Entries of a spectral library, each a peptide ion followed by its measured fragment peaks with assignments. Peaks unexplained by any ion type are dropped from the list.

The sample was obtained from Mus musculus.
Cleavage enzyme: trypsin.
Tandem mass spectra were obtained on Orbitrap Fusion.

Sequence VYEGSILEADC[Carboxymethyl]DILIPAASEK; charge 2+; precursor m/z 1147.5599
[
235.15	4 a(2)
263.14	3 b(2)
350.14	4 int(YEG)
363.19	5 y(3)
434.23	4 y(4)
505.27	3 y(5)
518.23	4 b(5)-H2O
584.31	3 y(6)-H2O
602.32	100 y(6)
631.31	6 b(6)-H2O
649.32	3 b(6)
715.40	12 y(7)
762.39	2 b(7)
828.49	6 y(8)
941.56	4 y(9)
1217.61	3 y(11)
1332.64	4 y(12)
1403.69	3 y(13)
1532.71	5 y(14)
1645.80	4 y(15)
]
Assignment confidence: 99%

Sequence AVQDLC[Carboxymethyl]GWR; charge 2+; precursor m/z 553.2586
[
143.12	67 a(2)
158.09	5 y(1)-NH3
159.09	6 imm. W
171.11	23 b(2)
175.12	32 y(1)
299.17	100 b(3)
418.22	27 y(3)
459.20	39 y(7)-H2O(2+)
544.75	14 prec-NH3(2+)
579.24	45 y(4)
692.32	39 y(5)
807.35	55 y(6)
917.40	7 y(7)-H2O
918.39	24 y(7)-NH3
935.41	58 y(7)
]
Assignment confidence: 99%